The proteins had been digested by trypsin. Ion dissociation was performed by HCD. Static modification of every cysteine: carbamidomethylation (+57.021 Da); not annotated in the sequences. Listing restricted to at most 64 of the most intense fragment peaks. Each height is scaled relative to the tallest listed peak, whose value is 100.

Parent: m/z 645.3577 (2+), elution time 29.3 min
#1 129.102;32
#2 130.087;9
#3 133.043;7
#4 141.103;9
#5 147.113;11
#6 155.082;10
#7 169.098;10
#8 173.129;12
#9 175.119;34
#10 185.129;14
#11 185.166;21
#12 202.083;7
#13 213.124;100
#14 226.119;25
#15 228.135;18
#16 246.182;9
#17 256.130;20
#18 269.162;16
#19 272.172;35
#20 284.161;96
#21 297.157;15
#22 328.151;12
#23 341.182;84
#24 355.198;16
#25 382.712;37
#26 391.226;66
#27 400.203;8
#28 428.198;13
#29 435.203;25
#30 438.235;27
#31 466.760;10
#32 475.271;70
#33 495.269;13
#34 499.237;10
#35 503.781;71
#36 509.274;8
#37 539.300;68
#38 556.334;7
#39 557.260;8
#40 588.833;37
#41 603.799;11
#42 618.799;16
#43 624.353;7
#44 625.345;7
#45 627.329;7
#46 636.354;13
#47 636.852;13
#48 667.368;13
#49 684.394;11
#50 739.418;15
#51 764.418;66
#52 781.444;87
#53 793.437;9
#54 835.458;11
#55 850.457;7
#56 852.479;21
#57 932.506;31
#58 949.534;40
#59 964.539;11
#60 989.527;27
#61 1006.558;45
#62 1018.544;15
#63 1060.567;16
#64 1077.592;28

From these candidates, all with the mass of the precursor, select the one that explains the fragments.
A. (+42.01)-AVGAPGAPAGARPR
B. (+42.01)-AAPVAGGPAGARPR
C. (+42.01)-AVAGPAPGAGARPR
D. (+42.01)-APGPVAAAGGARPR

(C)
Count the b and y ions that match: 13 for A, 8 for B, 20 for C and 6 for D.

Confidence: 99%
Peak annotations: 141.103: internal PA-28 | 155.082: internal GP | 169.098: internal PA | 175.119: y1 | 185.129: a2 | 213.124: b2 | 226.119: internal AGP | 228.135: internal VAG | 272.172: y2 | 284.161: b3 | 297.157: internal AGPA | 341.182: b4 | 382.712: y8-17^2 | 391.226: y8^2 | 438.235: b5 | 466.760: y10-17^2 | 475.271: y10^2 | 495.269: y11-17^2 | 503.781: y11^2 | 509.274: b6 | 539.300: y12^2 | 556.334: y5 | 588.833: y13^2 | 636.354: parent-18^2 | 636.852: parent-17^2 | 667.368: y7-17 | 684.394: y7 | 764.418: y8-17 | 781.444: y8 | 835.458: y9-17 | 852.479: y9 | 932.506: y10-17 | 949.534: y10 | 989.527: y11-17 | 1006.558: y11 | 1018.544: b12 | 1060.567: y12-17 | 1077.592: y12